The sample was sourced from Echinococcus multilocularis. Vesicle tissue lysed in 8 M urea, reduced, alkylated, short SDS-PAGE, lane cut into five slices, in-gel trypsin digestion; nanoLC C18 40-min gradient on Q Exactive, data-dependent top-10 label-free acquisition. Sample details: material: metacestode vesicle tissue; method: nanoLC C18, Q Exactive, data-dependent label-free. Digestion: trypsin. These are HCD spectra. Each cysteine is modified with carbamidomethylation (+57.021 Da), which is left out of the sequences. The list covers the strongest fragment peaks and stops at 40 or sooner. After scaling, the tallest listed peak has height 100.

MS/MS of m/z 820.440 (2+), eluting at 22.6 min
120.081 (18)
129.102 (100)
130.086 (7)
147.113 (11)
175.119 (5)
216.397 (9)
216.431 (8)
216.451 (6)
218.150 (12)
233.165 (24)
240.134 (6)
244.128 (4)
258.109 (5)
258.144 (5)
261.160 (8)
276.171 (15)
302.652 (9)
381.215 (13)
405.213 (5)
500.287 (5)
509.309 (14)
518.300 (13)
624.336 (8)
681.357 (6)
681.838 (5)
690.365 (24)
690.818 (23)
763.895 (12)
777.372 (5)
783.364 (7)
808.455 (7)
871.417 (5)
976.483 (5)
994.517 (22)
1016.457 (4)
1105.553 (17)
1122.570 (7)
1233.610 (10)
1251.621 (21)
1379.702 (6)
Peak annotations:
147.113 y1
218.150 y2
381.215 y3
509.309 y4
624.336 y5
808.455 y7
994.517 y9
1122.570 y10
1251.621 y11
1379.702 y12
690.365 y12(2+)
763.895 y13(2+)
261.160 b2
518.300 b4
129.102 y1-18
130.086 y1-17
1105.553 y10-17
1233.610 y11-18
681.357 y12-18(2+)
500.287 b4-18
233.165 a2
240.134 int. KE-18
244.128 int. DK
258.109 int. EQ
258.144 int. KE
276.171 int. FK
405.213 int. FKE
120.081 imm F
Match: IFKEQGEALDKYAK, 99%
Monoisotopic mass: 1638.8617 Da | Explained intensity: 81% | Bonds covered: 11 of 13 | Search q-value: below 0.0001 | Taxon: Echinococcus multilocularis | Observed mass: 1638.865 Da | Order not shown by the fragments: G6-E7, A8-L9